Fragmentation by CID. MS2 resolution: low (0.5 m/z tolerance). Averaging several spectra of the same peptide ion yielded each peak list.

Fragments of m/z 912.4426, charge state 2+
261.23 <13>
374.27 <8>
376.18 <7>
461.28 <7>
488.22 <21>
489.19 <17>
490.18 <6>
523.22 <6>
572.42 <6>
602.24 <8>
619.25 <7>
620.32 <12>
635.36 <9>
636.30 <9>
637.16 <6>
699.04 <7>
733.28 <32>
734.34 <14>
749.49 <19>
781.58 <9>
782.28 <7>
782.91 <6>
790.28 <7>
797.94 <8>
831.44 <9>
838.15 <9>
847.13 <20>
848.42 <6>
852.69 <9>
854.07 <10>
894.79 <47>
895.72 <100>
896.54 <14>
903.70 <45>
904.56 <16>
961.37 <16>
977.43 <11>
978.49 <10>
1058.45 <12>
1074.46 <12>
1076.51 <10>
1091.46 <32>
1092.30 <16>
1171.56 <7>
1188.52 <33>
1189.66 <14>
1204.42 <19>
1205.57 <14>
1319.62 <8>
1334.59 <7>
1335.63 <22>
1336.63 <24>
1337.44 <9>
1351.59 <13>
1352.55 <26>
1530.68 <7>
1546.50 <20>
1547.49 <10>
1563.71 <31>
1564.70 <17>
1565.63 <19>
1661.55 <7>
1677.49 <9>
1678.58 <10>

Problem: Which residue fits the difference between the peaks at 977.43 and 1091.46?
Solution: Subtraction gives 114.03, which matches the residue mass of asparagine (N) (114.04).

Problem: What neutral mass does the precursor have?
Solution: 1822.871 Da = 2 × (m/z − 1.00728).

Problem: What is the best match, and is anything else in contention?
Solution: {"M[Oxidation]IDIFLNNNNMNINK": "85%", "MIDIFLNNNNM[Oxidation]NINK": "15%"}
The peaks do not settle the modification site.

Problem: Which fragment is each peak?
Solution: y2 or b2 261.23, y3 374.27, b3 376.18, a4 461.28, y4 488.22, b4 489.19, b4+i 490.18, y5-NH3 602.24, y5 619.25, b5 636.30, y6 733.28, y6+i 734.34, b6 749.49, y13(2+) 782.28, parent-H2O(2+) 903.70, y8 961.37, b8 977.43, y9-NH3 1058.45, b9-NH3 1074.46, b9 1091.46, b9+i 1092.30, y10-NH3 1171.56, y10 1188.52, y10+i 1189.66, b11-NH3 1319.62, y11 1335.63, b11 1336.63, b11+i 1337.44, y13 1563.71, y13+i 1564.70

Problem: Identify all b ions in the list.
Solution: b3, b4, b5, b6, b8, b9 and b11.